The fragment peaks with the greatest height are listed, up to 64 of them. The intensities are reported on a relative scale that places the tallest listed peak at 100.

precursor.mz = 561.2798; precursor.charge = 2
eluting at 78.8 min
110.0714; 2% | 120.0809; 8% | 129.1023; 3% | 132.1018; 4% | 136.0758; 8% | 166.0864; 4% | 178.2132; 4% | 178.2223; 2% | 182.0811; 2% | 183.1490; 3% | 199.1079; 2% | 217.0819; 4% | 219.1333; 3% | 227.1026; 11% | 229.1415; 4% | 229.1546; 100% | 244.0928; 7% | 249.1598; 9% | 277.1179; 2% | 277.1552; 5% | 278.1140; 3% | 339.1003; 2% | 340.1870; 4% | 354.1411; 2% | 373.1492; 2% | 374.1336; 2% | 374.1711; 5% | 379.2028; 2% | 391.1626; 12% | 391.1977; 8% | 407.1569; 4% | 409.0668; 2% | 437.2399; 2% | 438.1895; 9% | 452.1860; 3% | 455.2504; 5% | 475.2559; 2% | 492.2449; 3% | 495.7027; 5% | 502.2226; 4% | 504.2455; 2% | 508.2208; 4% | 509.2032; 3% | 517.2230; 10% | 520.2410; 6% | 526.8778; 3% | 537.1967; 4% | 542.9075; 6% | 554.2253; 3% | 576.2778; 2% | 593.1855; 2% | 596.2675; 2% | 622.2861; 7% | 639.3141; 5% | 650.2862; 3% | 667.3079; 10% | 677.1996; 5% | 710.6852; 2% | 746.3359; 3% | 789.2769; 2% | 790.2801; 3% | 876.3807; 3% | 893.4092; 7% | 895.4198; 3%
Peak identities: 120.0809 -> imm(F), 132.1018 -> y1, 136.0758 -> imm(Y), 199.1079 -> internal PE-CO, 227.1026 -> internal PE, 229.1546 -> y2, 244.0928 -> internal NE, 249.1598 -> a2, 277.1179 -> internal EF, 277.1552 -> b2, 278.1140 -> internal YN, 340.1870 -> y3-H2O, 373.1492 -> internal NEF-H2O, 374.1711 -> b3-NH3, 391.1626 -> internal NEF, 391.1977 -> b3, 407.1569 -> internal YNE, 437.2399 -> y4-H2O, 455.2504 -> y4, 492.2449 -> a4, 520.2410 -> b4, 554.2253 -> internal YNEF, 639.3141 -> a5, 650.2862 -> b5-NH3, 667.3079 -> b5, 876.3807 -> b7-NH3, 893.4092 -> b7
First choice: LYNEFPEPI
Est. probability: 99%
Modifications: none; Elemental formula: C54H76N10O16; Calculated monoisotopic mass: 1120.5441 Da; Error: +0.9 ppm; Share of listed intensity explained: 65%; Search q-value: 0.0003; Protein: Ras-related protein Rab-7a (RAB7A, P51149); Measured neutral mass: 1120.545 Da; Residues whose order the peaks leave open: L1-Y2, P6-E7

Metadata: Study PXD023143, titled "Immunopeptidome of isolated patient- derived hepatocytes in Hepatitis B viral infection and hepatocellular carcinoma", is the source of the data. Sample source (organism): Homo sapiens. Conditions of this sample: extract: HLA-I bound peptides (immunoprecipitation). Take into account that no protease digestion was applied to these peptides. Acquisition details: instrument Orbitrap Fusion Lumos, fragmentation HCD.